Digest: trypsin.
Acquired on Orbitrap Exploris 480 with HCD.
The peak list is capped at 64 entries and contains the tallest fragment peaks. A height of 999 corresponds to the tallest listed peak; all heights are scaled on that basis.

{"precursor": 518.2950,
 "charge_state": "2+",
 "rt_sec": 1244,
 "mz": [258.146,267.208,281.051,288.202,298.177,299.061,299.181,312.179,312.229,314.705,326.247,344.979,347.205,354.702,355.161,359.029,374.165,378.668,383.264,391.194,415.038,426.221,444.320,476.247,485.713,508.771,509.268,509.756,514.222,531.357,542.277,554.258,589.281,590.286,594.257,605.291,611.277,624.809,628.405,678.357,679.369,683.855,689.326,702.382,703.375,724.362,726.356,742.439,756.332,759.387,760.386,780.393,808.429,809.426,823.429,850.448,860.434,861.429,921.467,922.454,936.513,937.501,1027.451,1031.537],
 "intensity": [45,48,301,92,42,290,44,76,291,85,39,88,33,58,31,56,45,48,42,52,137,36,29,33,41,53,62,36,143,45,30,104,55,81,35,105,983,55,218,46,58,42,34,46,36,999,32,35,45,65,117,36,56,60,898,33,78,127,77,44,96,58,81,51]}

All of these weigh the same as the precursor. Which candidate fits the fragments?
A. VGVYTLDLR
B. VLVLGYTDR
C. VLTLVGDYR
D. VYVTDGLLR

VLVLGYTDR, option B. b and y ions matched to peaks: 2 for A, 7 for B, 2 for C and 2 for D.

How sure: confident, 99%
Peak assignments: 312.229 is b(3); 326.247 is int. LVL; 374.165 is y(3)-NH3; 383.264 is int. LVLG; 391.194 is y(3); 554.258 is y(4); 594.257 is y(5)-NH3; 611.277 is y(5); 724.362 is y(6); 823.429 is y(7); 936.513 is y(8)